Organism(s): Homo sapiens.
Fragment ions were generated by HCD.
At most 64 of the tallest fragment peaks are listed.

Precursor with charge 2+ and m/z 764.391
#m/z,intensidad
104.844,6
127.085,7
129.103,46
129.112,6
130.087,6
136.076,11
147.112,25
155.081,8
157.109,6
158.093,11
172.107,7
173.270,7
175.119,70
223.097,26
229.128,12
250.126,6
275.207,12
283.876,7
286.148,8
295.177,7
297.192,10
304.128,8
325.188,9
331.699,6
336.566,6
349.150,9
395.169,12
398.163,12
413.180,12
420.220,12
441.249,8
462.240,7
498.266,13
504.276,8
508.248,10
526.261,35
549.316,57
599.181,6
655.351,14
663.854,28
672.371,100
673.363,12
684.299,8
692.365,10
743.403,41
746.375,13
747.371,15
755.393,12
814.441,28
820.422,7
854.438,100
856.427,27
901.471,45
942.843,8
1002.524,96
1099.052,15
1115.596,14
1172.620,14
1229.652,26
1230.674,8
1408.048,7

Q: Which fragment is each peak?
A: 147.112 y1 +K, 275.207 y2 +K, 504.276 y5 +GGD, 672.371 y7 +PA, 743.403 y8 +A, 814.441 y9 +A, 901.471 y10 +S, 1002.524 y11 +T, 1115.596 y12 +L, 1172.620 y13 +G, 1229.652 y14 +G, 663.854 y15²⁺ +P, 692.365 y16²⁺ +G, 413.180 b6, 526.261 b7 +L, 129.103 y1-H2O, 130.087 y1-NH3, 395.169 b6-H2O, 508.248 b7-H2O, 498.266 a7, 755.393 precursor-H2O²⁺, 127.085 int GP-CO, 155.081 int GP, 325.188 int PGGL, 398.163 int PAGGD

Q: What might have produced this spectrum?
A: SGGPGGLTSAAPAGGDKK [secure]

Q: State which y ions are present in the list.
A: y1, y2, y5, y7, y8, y9, y10, y11, y12, y13, y14, y15 and y16.